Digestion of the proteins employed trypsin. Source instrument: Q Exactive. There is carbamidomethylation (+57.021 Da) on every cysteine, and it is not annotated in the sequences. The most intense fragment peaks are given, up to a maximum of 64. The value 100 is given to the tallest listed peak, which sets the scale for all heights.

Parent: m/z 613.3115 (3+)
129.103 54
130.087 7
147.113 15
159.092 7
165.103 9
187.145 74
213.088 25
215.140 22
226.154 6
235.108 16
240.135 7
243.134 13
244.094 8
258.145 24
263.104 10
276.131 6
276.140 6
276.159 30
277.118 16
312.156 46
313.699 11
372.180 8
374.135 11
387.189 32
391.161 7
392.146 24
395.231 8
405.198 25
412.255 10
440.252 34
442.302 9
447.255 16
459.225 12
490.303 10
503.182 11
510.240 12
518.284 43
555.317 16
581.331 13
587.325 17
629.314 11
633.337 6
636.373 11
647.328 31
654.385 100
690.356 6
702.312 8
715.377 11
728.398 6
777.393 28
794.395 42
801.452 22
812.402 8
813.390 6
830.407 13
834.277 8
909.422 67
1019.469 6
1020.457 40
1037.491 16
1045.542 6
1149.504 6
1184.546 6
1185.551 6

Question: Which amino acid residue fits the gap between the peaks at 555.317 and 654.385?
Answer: Here the gap is 99.068, a match for valine (V) with its residue mass of 99.068.

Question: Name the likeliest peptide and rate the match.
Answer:
1) TLKPDVFQDFELEEK, 99%

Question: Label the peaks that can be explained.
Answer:
147.113,y1
276.159,y2
405.198,y3
518.284,y4
647.328,y5
794.395,y6
909.422,y7
1037.491,y8
1184.546,y9
812.402,y13^2
215.140,b2
555.317,b5
654.385,b6
801.452,b7
129.103,y1-H2O
130.087,y1-NH3
258.145,y2-H2O
387.189,y3-H2O
629.314,y5-H2O
1019.469,y8-H2O
1020.457,y8-NH3
510.240,y8-H2O^2
636.373,b6-H2O
187.145,a2
213.088,int. PD
226.154,int. KP
235.108,int. DF-CO
243.134,int. EL
244.094,int. QD
263.104,int. DF
277.118,int. FE
312.156,int. PDV
372.180,int. ELE
374.135,int. DFE-H2O
391.161,int. FQD
392.146,int. DFE
440.252,int. KPDV
459.225,int. PDVF
702.312,int. PDVFQD
1185.551,y9 13C